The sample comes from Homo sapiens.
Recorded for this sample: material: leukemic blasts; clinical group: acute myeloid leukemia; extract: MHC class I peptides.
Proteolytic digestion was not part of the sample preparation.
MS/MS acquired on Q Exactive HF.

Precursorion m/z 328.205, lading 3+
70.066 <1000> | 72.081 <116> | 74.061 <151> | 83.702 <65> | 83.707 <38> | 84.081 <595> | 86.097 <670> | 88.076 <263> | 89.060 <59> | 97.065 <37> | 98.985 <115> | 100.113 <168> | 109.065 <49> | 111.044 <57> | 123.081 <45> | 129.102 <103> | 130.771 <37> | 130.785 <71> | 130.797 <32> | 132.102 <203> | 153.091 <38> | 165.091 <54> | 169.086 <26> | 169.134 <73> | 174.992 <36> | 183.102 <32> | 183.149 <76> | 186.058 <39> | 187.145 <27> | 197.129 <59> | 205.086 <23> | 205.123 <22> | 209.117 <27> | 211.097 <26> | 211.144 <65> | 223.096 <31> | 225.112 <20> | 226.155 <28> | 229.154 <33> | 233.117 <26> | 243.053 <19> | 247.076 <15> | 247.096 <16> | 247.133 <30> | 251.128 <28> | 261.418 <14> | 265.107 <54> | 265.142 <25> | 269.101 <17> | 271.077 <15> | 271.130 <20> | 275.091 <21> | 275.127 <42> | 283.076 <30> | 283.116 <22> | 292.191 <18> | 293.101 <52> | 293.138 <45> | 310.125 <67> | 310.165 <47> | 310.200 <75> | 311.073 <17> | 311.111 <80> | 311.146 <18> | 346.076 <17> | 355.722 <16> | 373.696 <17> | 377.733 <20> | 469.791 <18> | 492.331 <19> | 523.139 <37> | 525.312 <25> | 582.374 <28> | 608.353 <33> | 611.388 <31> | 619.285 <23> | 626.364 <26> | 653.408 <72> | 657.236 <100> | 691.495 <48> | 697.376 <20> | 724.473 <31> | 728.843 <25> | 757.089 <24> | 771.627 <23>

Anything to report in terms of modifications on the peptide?
No, nothing to report.

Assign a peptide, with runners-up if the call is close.
KPRTVATPL
Match confidence: 0.95
Other possibilities: none

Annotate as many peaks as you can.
{"y1": 132.10, "y2": 229.15, "b2": 226.16, "b5": 582.37, "b6": 653.41, "b7^2": 377.73, "y2-H2O": 211.14, "PRTVA internal": 525.31, "PRTVAT internal": 626.36, "imm(P)": 70.07, "imm(V)": 72.08, "imm(T)": 74.06, "imm(K-NH3)": 84.08, "imm(L/I)": 86.10}

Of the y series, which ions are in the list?
y1 and y2.

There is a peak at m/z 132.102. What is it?
The ion y1 gives the peak at m/z 132.102; it corresponds to the last residue (L), charge 1+.